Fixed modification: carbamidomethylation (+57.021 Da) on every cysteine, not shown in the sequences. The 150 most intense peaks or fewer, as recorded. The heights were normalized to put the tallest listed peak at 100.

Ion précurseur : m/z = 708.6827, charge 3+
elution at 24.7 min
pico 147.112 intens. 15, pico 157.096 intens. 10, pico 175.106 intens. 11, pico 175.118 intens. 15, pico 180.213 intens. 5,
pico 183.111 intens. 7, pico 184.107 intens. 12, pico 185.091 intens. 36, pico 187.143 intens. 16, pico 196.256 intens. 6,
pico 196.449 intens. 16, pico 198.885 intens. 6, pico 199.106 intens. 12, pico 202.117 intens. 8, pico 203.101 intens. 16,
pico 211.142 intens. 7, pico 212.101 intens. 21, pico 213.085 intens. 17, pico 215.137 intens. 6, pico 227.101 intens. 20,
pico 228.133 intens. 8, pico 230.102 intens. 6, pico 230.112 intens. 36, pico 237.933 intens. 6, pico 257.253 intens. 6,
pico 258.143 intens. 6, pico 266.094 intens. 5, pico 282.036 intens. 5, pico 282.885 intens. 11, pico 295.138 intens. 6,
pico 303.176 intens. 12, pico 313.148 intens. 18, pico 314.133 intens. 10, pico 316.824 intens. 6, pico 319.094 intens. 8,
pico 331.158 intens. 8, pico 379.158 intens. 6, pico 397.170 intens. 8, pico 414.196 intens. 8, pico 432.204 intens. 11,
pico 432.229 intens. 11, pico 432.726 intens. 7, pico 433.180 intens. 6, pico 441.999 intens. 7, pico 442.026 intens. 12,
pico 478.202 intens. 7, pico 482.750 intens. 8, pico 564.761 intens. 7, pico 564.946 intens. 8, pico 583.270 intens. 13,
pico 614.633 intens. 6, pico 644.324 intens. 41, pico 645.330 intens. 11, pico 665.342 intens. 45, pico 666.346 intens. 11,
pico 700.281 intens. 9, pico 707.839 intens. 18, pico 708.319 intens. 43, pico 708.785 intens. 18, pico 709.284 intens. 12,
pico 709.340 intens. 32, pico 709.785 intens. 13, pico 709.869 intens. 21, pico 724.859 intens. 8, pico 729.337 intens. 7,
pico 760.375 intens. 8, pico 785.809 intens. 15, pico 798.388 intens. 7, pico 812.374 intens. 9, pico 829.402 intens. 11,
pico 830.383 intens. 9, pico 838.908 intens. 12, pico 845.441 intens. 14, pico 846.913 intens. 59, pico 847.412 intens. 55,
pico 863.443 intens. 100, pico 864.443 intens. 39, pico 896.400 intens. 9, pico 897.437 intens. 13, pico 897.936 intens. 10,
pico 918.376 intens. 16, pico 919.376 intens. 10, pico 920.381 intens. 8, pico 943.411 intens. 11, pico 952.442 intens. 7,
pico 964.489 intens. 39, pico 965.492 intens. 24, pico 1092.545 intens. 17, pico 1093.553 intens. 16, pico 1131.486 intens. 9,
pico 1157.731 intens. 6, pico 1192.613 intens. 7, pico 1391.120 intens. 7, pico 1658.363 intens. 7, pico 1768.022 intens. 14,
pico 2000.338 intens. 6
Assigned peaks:
ion	m/z
a2	175.106
y1	175.118
b2-H2O	185.091
int TP	199.106
int TQ-CO	202.117
b2	203.101
int TQ-H2O	212.101
int PE	227.101
int VQ	228.133
int TQ	230.112
y2	303.176
b3-H2O	313.148
b3-NH3	314.133
b3	331.158
b4-H2O	414.196
b4	432.204
y7²⁺	432.229
y7²⁺ 13C	432.726
y8²⁺	482.750
y5	665.342
y5 13C	666.346
y13-H2O²⁺	724.859
y14²⁺	798.388
y7-H2O	845.441
y15²⁺	846.913
y15²⁺ 13C	847.412
y7	863.443
y7 13C	864.443
y16²⁺	897.437
y16²⁺ 13C	897.936
y8	964.489
y8 13C	965.492
y9	1092.545
y9 13C	1093.553
Ranked matches:
* TTQTPESTSVQTPTPHQQR (0.99)
Modified residues: none | Formula: C87H142N28O34 | Intensity explained: 52% | Backbone bonds with an ion: 10 of 18 | Organism: Sparus aurata | Measured neutral mass: 2123.026 Da | Stretches of unproven order: E6-V10, P13-T14, P15-Q17

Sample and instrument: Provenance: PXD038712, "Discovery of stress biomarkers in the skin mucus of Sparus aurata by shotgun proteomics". organism=Sparus aurata. Sample details: material: skin mucus; treatment: repeated net-handling. Protease used: trypsin. Spectra were acquired on Q Exactive.